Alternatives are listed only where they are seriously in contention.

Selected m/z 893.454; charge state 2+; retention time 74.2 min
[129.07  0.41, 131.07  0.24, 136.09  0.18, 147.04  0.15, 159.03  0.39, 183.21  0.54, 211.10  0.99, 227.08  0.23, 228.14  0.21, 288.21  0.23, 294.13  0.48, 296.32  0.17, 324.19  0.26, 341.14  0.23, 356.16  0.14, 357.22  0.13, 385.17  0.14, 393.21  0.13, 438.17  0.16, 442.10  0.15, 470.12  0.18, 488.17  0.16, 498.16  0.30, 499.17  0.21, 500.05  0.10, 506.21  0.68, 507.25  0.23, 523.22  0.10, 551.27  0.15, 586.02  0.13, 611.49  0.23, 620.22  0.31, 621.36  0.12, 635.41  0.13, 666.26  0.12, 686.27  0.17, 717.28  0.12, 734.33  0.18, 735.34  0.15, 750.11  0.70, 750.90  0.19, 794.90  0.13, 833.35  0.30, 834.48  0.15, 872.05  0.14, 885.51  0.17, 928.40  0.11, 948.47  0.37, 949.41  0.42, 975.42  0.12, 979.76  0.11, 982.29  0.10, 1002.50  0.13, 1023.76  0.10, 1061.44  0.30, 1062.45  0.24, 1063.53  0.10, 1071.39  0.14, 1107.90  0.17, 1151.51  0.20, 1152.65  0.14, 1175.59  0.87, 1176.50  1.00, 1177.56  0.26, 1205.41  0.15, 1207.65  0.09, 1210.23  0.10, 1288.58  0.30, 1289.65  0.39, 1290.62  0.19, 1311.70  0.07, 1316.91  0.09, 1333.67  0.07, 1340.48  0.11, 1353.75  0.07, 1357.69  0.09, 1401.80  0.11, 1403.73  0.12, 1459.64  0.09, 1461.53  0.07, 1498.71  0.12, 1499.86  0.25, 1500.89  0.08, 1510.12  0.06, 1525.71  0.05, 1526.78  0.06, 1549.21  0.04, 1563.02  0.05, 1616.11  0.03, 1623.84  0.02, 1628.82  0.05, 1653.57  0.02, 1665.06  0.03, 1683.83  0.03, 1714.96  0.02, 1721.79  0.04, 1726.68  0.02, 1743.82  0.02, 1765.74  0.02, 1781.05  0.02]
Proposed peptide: SAEPLINLDVNNPDFK [near certain]
Chemical formula: C79H124N20O27 | Calculated monoisotopic mass: 1784.8945 Da | Share of listed intensity explained: 41% | Protein match: RNA transcription, translation and transport factor protein (rtraf, Q63ZS0) | Position in protein: 112-127 | Species: Xenopus laevis | Measured neutral mass: 1784.893 Da | Stretches of unproven order: S1-A2, P13-D14
Fragment ions:
129.07,y1-18
131.07,a2
147.04,y1
159.03,b2
288.21,b3
294.13,y2
385.17,b4
470.12,a5
488.17,y4-18
498.16,b5
506.21,y4
507.25,y4 M+1
620.22,y5
621.36,y5 M+1
717.28,y6-17
734.33,y6
750.11,y13(2+)
833.35,y7
834.48,y7 M+1
948.47,y8
1061.44,y9
1062.45,y9 M+1
1175.59,y10
1288.58,y11
1401.80,y12
1498.71,y13

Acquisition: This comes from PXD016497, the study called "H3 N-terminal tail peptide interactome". The biological material was derived from Xenopus laevis. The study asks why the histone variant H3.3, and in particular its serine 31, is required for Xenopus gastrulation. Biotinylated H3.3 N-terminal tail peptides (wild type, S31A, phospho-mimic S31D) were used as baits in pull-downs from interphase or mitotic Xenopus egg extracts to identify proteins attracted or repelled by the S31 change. The sample: material: egg extract; extract: biotinylated H3.3 N-terminal tail peptide pull-down, streptavidin beads. Digested with trypsin. Fragmentation: HCD; instrument: Orbitrap Fusion. Low-resolution MS/MS; allow 0.5 m/z on fragment masses.